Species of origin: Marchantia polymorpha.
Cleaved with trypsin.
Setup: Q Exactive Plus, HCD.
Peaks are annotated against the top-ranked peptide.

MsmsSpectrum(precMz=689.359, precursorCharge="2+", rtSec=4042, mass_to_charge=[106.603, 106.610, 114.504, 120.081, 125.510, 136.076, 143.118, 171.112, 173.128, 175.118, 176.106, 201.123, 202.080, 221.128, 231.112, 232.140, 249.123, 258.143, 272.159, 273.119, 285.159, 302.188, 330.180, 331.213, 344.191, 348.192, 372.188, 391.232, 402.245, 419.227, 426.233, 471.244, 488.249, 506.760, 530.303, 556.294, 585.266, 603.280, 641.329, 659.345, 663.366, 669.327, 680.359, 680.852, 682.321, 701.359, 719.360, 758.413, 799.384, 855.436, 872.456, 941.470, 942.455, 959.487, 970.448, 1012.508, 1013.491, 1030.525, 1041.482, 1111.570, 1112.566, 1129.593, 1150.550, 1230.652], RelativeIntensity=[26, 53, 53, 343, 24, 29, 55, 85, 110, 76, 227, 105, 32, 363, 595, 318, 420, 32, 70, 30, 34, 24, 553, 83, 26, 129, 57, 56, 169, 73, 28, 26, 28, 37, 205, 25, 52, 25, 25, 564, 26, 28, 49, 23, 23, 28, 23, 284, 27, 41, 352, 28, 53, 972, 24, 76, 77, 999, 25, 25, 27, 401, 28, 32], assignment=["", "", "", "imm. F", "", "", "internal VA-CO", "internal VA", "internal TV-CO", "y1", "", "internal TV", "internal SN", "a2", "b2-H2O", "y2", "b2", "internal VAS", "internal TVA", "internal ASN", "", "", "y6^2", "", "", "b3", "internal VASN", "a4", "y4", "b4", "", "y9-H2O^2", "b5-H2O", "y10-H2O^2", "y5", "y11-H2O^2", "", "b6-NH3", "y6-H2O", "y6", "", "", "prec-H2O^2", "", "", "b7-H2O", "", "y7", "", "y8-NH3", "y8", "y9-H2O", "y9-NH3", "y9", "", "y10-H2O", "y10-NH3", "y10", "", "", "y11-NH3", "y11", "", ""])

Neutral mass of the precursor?
Using (m/z − 1.00728) × 2, the mass is 1376.703 Da.

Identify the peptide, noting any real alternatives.
FTVASNVEQAVGR (almost certain)